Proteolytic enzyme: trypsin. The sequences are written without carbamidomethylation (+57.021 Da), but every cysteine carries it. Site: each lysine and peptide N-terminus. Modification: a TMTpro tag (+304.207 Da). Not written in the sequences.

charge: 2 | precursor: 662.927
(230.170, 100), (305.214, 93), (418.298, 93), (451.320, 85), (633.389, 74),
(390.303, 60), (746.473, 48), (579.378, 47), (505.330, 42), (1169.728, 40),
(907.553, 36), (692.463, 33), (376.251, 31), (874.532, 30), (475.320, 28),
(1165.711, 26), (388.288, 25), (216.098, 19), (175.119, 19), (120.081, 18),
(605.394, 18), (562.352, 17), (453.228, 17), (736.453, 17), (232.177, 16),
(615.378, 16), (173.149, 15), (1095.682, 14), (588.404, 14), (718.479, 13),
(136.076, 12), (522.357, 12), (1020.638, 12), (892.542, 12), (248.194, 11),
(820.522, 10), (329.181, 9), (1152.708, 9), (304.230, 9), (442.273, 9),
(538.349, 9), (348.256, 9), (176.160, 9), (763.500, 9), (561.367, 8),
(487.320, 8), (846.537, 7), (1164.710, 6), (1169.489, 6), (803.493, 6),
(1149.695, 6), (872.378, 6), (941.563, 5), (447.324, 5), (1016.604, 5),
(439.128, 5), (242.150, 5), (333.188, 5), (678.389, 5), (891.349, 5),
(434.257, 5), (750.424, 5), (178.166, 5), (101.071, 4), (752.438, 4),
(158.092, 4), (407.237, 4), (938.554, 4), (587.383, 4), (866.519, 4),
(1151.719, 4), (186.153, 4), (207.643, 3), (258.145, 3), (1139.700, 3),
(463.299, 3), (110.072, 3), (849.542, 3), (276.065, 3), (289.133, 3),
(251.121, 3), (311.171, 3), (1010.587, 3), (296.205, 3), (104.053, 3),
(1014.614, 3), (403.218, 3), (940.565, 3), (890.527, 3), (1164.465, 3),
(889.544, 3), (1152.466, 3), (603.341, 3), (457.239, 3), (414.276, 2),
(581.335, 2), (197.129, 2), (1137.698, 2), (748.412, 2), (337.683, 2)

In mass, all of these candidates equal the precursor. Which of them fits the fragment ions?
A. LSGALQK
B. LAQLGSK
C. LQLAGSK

It is A, LSGALQK. b and y ions that find a matching peak: 12 for A, 5 for B and 5 for C.

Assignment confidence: almost certain
Explained peaks:
451.320: y1+
579.378: y2+
692.463: y3+
763.500: y4+
820.522: y5+
907.553: y6+
418.298: b1+
505.330: b2+
562.352: b3+
633.389: b4+
746.473: b5+
874.532: b6+
561.367: y2-H2O+
803.493: y5-NH3+
889.544: y6-H2O+
890.527: y6-NH3+
487.320: b2-H2O+
615.378: b4-H2O+
390.303: a1+
605.394: a4+
718.479: a5+
846.537: a6+
216.098: internal SGA
242.150: internal LQ
329.181: internal SGAL
101.071: imm(Q)
305.214: tag ion